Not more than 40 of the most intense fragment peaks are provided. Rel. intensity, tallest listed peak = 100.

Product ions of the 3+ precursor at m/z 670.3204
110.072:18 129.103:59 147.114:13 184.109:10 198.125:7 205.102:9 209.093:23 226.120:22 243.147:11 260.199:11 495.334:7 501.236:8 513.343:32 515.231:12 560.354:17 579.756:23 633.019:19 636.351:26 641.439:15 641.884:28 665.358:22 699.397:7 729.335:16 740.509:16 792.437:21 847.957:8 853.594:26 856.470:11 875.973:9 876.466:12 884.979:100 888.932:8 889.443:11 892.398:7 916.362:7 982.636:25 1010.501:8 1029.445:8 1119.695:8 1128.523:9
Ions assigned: 129.103: y1-H2O; 147.114: y1; 205.102: a2; 888.932: y16(2+); 889.443: y8
Assignment: TMNNLQEAFAGESQANRK (confidence 60%); something else (confidence 40%)
Probably mixed in: NKGQWDYHEIVKPGVLK (3+, m/z 671.03): 243.147: b2; 260.199: y2; 513.343: y5; 641.439: y6; 729.335: b6; 892.398: b7; 1119.695: y10

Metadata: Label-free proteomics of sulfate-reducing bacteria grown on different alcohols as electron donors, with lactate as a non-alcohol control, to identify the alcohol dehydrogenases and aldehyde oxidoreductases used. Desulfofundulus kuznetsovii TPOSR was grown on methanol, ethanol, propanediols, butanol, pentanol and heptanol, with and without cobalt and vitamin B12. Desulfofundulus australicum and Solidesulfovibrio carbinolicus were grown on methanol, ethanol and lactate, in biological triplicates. Protein digestion was performed with trypsin. Setup: Orbitrap Exploris 480, HCD.